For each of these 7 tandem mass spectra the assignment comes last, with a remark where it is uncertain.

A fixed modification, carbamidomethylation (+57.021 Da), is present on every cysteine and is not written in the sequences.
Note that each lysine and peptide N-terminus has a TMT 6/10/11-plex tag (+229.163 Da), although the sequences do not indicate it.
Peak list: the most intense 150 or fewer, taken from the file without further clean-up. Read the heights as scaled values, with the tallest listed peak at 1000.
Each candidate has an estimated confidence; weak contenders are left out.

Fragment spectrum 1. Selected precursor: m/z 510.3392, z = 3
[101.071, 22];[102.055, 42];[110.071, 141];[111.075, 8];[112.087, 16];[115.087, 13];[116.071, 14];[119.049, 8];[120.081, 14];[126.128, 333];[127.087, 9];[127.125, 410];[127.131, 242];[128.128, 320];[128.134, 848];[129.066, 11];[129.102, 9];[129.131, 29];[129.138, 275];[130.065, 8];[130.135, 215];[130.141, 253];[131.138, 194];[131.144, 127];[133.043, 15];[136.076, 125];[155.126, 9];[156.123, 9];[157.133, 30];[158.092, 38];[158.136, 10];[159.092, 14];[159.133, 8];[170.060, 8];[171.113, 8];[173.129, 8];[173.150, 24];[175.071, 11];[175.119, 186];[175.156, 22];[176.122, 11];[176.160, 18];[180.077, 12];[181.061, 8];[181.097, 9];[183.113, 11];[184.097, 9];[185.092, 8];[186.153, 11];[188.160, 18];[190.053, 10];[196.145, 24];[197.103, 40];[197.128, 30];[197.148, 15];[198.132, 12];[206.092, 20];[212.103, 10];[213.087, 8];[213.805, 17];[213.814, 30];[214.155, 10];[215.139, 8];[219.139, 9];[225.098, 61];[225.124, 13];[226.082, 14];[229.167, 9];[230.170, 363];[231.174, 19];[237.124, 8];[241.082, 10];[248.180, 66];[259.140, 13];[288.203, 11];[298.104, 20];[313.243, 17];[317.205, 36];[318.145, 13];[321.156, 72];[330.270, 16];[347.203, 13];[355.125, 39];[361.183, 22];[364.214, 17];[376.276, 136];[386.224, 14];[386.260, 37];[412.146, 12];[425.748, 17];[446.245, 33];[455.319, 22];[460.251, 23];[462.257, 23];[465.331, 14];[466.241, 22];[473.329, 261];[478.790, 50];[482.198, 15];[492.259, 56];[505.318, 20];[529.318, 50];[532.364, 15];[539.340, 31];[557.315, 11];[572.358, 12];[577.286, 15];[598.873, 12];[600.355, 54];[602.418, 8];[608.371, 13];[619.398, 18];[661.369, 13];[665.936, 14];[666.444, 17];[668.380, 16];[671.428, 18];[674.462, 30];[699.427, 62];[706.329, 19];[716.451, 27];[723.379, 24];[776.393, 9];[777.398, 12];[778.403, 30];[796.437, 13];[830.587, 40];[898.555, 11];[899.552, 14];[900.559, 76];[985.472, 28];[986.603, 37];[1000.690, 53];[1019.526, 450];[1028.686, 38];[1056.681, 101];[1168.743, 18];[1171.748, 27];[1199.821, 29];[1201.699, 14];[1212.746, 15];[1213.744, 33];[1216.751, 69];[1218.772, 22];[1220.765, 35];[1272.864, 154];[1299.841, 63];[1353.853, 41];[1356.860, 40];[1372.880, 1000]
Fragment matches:
y1	376.276
y2	473.329
y3	830.587
y5	1000.690
b3	529.318
b5	699.427
b6	1056.681
y2-H2O	455.319
a5	671.428
a6	1028.686
imm. E	102.055
whole tag	230.170
reporter	126.128
reporter	127.125
reporter	127.131
reporter	128.128
reporter	128.134
reporter	129.131
reporter	129.138
reporter	130.135
reporter	130.141
reporter	131.138
reporter	131.144
whole tag+i	231.174
Sequence: EAVVAKPK, probability 0.75; alternatively EAVAVKPK, probability 0.15
These differ by one swap of neighbours.

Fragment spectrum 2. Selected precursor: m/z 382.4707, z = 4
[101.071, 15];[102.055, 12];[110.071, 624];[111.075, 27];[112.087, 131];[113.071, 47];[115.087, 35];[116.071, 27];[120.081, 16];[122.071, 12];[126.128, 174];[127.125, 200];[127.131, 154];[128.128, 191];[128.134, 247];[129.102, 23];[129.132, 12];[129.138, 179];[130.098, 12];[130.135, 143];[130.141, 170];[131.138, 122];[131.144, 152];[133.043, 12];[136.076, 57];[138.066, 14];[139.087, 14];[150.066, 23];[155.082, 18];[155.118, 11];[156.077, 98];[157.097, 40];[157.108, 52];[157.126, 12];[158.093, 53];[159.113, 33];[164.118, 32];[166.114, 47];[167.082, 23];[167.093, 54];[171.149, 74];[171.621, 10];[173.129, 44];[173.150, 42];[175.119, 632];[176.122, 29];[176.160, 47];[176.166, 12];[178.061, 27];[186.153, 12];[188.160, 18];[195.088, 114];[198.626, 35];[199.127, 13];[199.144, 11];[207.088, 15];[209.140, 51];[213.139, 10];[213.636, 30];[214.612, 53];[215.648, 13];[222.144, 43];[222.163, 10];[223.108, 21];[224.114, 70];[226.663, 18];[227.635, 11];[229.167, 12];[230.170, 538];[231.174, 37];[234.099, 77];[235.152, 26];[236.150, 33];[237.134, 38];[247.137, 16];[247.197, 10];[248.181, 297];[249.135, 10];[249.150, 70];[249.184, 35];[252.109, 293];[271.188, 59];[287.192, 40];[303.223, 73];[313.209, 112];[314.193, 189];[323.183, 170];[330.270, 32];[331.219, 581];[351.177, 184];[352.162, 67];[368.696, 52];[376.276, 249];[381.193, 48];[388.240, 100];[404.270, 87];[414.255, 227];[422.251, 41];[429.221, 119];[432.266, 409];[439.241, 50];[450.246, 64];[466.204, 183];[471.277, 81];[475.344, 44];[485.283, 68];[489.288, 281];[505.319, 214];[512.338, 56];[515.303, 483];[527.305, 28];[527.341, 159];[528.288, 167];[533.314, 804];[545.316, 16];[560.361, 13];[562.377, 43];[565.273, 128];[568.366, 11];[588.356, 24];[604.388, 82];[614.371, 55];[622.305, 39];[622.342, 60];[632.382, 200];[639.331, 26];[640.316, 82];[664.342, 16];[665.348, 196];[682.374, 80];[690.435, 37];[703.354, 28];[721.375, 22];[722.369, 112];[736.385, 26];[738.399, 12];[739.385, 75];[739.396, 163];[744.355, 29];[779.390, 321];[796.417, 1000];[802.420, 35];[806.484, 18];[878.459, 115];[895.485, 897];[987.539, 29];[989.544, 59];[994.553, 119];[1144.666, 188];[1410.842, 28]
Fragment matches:
y1	175.119
y2^2	166.114
y4	545.316
y5	682.374
y6	739.396
y6^3	247.137
y7	796.417
y8	895.485
y9	994.553
b1	331.219
b2	432.266
b3	533.314
b4	632.382
y1-H2O	157.108
y1-NH3	158.093
y2-H2O	313.209
y2-NH3	314.193
y3-NH3	429.221
y4-H2O	527.305
y4-NH3	528.288
y5-NH3	665.348
y6-NH3	722.369
y7-NH3	779.390
y8-NH3	878.459
y8-H2O^2	439.241
b2-H2O	414.255
b3-H2O	515.303
b4-H2O	614.371
a1	303.223
a2	404.270
a3	505.319
a4	604.388
internal VG-CO	129.102
internal VG	157.097
internal GH-CO	167.093
internal VV-CO	171.149
internal GH	195.088
internal VV	199.144
internal HV-CO	209.140
internal HV	237.134
internal GGH	252.109
internal VGGH	351.177
internal HVD	352.162
imm. H	110.071
imm. R-NH3	112.087
whole tag	230.170
reporter	126.128
reporter	127.125
reporter	127.131
reporter	128.128
reporter	128.134
reporter	129.132
reporter	129.138
reporter	130.135
reporter	130.141
reporter	131.138
reporter	131.144
imm. H+i	111.075
y1+i	176.122
whole tag+i	231.174
Sequence: TTTVVGGHVDRR, probability 0.99
Backbone bonds with an ion: 10 of 11
Source protein: Beta/gamma crystallin domain-containing protein 2 (CRYBG2, Q8N1P7)

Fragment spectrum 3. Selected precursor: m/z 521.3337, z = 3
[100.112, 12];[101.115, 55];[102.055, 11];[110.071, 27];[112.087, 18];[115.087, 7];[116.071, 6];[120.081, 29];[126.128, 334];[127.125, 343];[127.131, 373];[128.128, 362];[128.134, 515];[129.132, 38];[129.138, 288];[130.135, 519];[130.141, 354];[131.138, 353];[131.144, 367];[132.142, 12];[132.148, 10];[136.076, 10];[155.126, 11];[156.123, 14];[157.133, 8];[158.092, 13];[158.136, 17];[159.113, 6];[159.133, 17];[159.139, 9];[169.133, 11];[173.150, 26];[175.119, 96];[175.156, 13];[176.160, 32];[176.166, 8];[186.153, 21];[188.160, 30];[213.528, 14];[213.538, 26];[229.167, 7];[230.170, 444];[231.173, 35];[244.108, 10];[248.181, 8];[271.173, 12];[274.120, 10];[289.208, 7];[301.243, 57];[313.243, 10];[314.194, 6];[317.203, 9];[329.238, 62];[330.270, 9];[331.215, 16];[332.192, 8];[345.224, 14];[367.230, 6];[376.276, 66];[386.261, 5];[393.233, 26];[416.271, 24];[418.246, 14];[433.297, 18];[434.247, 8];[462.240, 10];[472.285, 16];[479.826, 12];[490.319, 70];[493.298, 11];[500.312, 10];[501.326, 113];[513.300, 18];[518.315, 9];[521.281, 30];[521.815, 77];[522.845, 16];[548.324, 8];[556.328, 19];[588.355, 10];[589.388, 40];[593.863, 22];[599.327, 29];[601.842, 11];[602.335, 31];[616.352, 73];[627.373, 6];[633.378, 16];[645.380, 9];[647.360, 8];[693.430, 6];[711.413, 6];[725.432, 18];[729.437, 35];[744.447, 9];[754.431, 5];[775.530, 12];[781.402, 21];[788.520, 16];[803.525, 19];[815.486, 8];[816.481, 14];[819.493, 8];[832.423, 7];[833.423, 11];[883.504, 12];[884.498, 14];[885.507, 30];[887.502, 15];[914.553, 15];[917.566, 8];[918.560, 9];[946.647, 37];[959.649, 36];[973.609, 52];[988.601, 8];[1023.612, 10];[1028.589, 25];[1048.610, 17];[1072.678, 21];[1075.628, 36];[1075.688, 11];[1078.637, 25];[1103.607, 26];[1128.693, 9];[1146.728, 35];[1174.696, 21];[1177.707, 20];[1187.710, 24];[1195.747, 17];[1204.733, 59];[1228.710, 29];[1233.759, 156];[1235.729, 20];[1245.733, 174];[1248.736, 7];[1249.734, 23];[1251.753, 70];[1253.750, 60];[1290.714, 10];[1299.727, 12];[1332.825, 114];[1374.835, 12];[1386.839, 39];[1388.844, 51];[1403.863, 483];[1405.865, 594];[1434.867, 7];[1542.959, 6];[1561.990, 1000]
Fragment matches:
y1	376.276
y2	490.319
y3	589.388
y4	946.647
y5	1075.688
y6	1146.728
y7	1233.759
b1	329.238
b2	416.271
b4	616.352
b5	973.609
b6	1072.678
b7^2	593.863
a1	301.243
a4	588.355
parent	1561.990
imm. E	102.055
whole tag	230.170
reporter	126.128
reporter	127.125
reporter	127.131
reporter	128.128
reporter	128.134
reporter	129.132
reporter	129.138
reporter	130.135
reporter	130.141
reporter	131.138
reporter	131.144
reporter+i	132.142
reporter+i	132.148
whole tag+i	231.173
Sequence: VSAEKVNK, probability 0.90
Backbone bonds with an ion: 7 of 7
Source protein: Cold shock domain-containing protein E1 (CSDE1, O75534)

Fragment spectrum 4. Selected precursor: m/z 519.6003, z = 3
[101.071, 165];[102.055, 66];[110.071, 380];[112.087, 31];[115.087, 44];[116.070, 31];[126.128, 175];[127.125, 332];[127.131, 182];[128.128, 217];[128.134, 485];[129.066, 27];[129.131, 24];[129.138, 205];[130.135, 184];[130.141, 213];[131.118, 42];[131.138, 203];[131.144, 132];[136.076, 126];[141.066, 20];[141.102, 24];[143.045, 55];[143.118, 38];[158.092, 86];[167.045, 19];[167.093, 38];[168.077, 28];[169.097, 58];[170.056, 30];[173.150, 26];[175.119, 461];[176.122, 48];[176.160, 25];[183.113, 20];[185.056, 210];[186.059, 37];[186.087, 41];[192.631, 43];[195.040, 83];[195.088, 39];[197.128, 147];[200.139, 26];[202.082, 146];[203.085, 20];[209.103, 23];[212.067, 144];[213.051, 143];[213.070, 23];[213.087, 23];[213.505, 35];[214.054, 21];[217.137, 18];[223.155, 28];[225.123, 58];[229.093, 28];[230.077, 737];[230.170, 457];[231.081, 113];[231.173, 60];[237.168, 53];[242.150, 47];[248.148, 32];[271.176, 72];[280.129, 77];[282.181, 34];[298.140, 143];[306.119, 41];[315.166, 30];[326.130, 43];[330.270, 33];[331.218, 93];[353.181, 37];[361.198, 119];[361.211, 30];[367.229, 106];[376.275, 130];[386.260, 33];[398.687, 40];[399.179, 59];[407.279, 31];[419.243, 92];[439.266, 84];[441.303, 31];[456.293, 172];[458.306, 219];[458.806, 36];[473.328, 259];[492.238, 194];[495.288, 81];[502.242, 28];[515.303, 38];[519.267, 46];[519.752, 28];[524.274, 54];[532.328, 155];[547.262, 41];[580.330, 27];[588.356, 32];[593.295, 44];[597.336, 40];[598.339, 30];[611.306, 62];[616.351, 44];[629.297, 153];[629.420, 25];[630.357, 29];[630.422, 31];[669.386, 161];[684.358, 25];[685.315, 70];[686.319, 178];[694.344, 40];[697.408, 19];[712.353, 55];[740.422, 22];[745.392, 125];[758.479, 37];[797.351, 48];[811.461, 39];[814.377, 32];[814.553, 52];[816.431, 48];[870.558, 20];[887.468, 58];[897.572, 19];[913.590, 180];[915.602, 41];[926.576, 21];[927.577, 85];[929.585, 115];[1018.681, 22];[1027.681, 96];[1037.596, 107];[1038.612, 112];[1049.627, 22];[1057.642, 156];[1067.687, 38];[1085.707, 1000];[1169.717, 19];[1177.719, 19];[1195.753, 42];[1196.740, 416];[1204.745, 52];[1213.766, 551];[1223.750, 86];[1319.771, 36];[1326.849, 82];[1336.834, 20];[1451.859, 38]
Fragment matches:
y1	376.275
y2	473.328
y2^2	237.168
y3	588.356
b1	361.211
b2	524.274
b3	611.306
b4	712.353
b3-H2O	593.295
b4-H2O	694.344
a4	684.358
imm. Y	136.076
whole tag	230.170
reporter	126.128
reporter	127.125
reporter	127.131
reporter	128.128
reporter	128.134
reporter	129.131
reporter	129.138
reporter	130.135
reporter	130.141
reporter	131.138
reporter	131.144
whole tag+i	231.173
Sequence: MYSTPCDPK, probability 0.90
Backbone bonds with an ion: 7 of 8
Source protein: Protein mono-ADP-ribosyltransferase PARP9 (PARP9, Q8IXQ6)

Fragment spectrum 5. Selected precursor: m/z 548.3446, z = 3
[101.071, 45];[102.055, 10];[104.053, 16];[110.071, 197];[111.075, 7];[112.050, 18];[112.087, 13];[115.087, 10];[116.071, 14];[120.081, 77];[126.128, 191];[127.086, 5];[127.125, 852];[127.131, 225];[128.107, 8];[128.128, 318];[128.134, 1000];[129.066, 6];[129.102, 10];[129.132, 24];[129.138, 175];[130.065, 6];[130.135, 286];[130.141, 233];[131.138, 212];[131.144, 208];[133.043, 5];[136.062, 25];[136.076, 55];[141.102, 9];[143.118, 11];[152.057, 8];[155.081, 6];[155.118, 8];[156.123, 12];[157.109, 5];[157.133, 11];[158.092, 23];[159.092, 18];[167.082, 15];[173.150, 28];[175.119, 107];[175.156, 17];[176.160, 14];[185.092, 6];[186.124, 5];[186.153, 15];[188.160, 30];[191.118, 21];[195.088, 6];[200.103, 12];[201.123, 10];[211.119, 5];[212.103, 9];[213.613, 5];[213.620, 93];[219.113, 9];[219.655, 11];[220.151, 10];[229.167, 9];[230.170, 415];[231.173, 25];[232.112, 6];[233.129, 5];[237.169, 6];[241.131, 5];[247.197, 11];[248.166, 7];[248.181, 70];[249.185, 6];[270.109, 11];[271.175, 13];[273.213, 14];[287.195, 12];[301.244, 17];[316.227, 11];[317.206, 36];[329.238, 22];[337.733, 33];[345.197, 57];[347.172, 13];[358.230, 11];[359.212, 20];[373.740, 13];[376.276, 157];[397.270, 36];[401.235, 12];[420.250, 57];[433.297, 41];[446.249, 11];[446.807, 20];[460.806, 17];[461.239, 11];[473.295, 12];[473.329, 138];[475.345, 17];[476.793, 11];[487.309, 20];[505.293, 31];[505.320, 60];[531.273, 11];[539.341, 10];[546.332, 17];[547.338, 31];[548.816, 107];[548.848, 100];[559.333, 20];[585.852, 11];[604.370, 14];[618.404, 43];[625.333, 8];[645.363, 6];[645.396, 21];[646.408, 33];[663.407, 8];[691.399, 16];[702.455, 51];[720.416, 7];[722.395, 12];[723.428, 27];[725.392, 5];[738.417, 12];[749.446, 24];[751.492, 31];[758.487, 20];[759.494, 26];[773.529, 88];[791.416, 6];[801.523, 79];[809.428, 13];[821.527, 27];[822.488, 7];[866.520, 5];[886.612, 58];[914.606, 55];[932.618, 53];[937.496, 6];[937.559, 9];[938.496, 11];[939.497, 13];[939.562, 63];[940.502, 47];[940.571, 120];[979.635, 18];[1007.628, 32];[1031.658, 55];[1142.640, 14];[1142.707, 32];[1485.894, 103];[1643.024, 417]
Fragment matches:
y1	376.276
y2	473.329
y2^2	237.169
y4	723.428
y5	822.488
b1	317.206
b2^2	337.733
b3	821.527
b4^2	460.806
b5	1007.628
b6^2	585.852
a5	979.635
parent	1643.024
imm. F	120.081
imm. Y	136.076
whole tag	230.170
reporter	126.128
reporter	127.125
reporter	127.131
reporter	128.128
reporter	128.134
reporter	129.132
reporter	129.138
reporter	130.135
reporter	130.141
reporter	131.138
reporter	131.144
whole tag+i	231.173
Sequence: SKFVSYPK, probability 0.90
Backbone bonds with an ion: 7 of 7
Source protein: Polyprenal reductase (SRD5A3, Q9H8P0)

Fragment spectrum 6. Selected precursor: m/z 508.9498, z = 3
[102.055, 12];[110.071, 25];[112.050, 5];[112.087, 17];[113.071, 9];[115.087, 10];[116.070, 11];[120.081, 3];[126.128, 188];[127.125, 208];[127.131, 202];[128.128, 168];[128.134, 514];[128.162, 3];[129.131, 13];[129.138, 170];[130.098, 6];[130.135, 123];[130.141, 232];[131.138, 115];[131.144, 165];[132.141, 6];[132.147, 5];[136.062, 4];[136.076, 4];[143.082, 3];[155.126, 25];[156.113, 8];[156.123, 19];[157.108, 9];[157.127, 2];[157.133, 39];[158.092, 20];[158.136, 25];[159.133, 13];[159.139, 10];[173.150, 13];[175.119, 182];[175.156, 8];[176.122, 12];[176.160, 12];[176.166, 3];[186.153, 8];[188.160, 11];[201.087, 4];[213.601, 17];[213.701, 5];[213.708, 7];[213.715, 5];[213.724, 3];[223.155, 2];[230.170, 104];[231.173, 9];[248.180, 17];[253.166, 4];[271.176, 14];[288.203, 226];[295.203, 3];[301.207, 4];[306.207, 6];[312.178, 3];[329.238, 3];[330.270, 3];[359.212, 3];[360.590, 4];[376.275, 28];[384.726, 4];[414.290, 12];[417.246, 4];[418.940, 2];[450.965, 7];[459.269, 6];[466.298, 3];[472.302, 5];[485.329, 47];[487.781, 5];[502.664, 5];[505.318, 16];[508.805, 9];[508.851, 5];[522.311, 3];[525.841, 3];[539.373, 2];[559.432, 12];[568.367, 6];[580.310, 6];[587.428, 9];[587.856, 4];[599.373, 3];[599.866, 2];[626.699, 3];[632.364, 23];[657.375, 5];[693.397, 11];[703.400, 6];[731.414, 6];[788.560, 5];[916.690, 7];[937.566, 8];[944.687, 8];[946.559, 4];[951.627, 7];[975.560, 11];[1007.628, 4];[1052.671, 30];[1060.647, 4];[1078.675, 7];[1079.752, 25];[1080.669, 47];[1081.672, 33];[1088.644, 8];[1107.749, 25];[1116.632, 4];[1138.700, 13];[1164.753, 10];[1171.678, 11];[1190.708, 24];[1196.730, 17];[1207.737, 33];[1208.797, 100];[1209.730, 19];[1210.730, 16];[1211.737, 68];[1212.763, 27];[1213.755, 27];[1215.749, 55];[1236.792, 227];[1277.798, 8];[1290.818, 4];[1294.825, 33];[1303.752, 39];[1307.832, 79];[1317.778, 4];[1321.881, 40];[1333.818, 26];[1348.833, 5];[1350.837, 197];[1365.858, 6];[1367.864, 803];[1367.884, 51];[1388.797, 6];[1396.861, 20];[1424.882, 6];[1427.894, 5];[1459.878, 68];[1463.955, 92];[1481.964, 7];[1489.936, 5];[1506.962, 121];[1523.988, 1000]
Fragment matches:
y1	376.275
y2	505.318
y2^2	253.166
y4	693.397
b1	301.207
b2	414.290
b3	485.329
b4	632.364
b5	703.400
b4-CH4SO	568.367
imm. E	102.055
whole tag	230.170
reporter	126.128
reporter	127.125
reporter	127.131
reporter	128.128
reporter	128.134
reporter	129.131
reporter	129.138
reporter	130.135
reporter	130.141
reporter	131.138
reporter	131.144
reporter+i	132.141
reporter+i	132.147
whole tag+i	231.173
Sequence: ALAM[Oxidation]AESTEK, probability 0.90
Backbone bonds with an ion: 8 of 9
Source protein: E3 ubiquitin-protein ligase HUWE1 (HUWE1, Q7Z6Z7)

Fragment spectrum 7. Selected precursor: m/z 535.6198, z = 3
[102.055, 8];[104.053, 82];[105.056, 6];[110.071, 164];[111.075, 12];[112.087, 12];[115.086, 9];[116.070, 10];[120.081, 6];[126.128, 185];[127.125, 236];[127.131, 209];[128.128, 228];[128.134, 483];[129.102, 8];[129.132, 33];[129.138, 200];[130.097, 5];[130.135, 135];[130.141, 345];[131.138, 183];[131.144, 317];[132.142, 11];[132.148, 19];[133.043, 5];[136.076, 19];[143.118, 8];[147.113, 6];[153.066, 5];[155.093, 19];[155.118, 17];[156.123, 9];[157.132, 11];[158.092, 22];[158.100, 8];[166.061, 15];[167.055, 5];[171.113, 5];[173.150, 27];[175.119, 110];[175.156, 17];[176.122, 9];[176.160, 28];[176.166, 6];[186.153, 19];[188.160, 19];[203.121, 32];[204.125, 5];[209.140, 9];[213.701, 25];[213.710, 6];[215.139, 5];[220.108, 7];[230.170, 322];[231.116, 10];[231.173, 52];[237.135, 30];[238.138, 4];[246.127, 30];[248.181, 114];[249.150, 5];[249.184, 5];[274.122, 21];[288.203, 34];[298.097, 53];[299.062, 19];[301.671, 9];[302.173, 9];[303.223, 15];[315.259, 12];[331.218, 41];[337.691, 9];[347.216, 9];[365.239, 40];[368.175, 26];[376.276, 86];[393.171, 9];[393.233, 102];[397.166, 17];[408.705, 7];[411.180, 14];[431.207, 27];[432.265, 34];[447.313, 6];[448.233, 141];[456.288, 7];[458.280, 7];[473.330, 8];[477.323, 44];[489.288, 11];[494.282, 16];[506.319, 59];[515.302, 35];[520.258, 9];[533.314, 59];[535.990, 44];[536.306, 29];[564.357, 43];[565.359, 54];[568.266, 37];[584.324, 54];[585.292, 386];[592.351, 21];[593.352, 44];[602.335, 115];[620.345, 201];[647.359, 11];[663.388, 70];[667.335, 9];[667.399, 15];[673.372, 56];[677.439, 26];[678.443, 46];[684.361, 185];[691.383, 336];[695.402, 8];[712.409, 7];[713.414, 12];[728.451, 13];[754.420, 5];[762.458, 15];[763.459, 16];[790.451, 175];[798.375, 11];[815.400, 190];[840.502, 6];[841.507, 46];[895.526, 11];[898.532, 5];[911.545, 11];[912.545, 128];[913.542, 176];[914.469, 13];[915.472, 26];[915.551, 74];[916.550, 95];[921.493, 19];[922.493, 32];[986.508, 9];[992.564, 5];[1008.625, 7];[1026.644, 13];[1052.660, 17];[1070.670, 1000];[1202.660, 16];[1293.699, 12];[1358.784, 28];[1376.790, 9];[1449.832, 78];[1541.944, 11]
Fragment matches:
y1	175.119
y2	288.203
y3	448.233
y4	585.292
y5	684.361
y6	815.400
y7	914.469
b1	331.218
b2	432.265
b3	533.314
b4	620.345
b5	691.383
b6	790.451
b7	921.493
y1-NH3	158.092
y3-NH3	431.207
y4-NH3	568.266
y5-NH3	667.335
y6-NH3	798.375
b3-H2O	515.302
b4-H2O	602.335
b5-H2O	673.372
a1	303.223
a4	592.351
a5	663.388
a6	762.458
internal AV-CO	143.118
internal AV	171.113
internal VM-CO	203.121
internal VH-CO	209.140
internal VM	231.116
internal VH	237.135
internal CL-CO	246.127
internal CL	274.122
internal HC	298.097
internal MVH	368.175
internal VHC	397.166
internal HCL	411.180
imm. M	104.053
imm. H	110.071
imm. R-NH3	112.087
imm. C(cam)	133.043
whole tag	230.170
reporter	126.128
reporter	127.125
reporter	127.131
reporter	128.128
reporter	128.134
reporter	129.132
reporter	129.138
reporter	130.135
reporter	130.141
reporter	131.138
reporter	131.144
imm. M+i	105.056
imm. H+i	111.075
reporter+i	132.142
reporter+i	132.148
y1+i	176.122
internal VM-CO+i	204.125
whole tag+i	231.173
internal VH+i	238.138
Sequence: TTTSAVMVHCLR, probability 0.99
Backbone bonds with an ion: 11 of 11
Source protein: Liver carboxylesterase 1 (CES1, P23141)

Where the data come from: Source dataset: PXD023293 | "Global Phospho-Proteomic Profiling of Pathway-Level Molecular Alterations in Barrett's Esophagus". Taxonomy: Homo sapiens. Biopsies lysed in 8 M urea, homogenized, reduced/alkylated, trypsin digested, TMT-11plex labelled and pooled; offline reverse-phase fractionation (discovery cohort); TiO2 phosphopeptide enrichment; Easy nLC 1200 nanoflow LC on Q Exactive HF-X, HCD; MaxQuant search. The protein sample was treated with trypsin for digestion. For these measurements the instrument was Q Exactive HF-X. Processing: isotope clusters collapsed and converted to charge 1; other peaks left as measured.